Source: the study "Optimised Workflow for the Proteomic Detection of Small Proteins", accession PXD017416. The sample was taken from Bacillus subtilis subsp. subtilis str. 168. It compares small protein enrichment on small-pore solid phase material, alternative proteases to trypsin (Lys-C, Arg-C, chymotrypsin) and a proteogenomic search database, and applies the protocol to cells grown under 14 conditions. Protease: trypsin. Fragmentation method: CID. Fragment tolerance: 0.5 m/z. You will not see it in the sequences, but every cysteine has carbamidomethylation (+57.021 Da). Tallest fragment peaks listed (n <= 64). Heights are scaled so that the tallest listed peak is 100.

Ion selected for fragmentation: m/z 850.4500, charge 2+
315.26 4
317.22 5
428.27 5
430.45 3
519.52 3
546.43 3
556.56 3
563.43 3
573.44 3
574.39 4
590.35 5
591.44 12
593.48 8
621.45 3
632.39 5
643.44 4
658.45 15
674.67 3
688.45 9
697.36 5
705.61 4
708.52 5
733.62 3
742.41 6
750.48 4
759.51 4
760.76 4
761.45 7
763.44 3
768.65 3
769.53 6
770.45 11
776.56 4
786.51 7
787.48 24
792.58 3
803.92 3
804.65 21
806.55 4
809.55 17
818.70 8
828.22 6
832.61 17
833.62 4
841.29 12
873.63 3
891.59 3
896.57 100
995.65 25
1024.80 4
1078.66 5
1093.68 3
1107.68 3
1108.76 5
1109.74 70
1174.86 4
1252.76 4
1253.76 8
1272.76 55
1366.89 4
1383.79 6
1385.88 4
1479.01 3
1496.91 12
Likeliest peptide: LSNLYNVSTDYLLGK (99%)
Cleavages seen: 12 of 14
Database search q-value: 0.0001
Protein: HTH-type transcriptional regulator ImmR (immR, P96631)
Location: 50-64
Taxon: Bacillus subtilis
Residues the ladder does not order: L1-S2, G14-K15
Peak labels: y3 +LGK 317.22 | y4 +L 430.45 | y5 +Y 593.48 | y6 +D 708.52 | y7 +T 809.55 | y8 +S 896.57 | y9 +V 995.65 | y10 +N 1109.74 | y11 +Y 1272.76 | y12 +L 1385.88 | y13++ +N 750.48 | b3 +LSN 315.26 | b4 +L 428.27 | b5 +Y 591.44 | b6 +N 705.61 | b7 +V 804.65 | b8 +S 891.59 | b10 +TD 1107.68 | b12 +YL 1383.79 | b13 +L 1496.91 | y7-NH3 792.58 | b5-H2O 573.44 | b5-NH3 574.39 | b6-NH3 688.45 | b7-H2O 786.51 | b7-NH3 787.48 | b8-H2O 873.63 | b11-H2O 1252.76 | b11-NH3 1253.76 | b12-NH3 1366.89 | a5 563.43 | a7 776.56 | precursor-H2O++ 841.29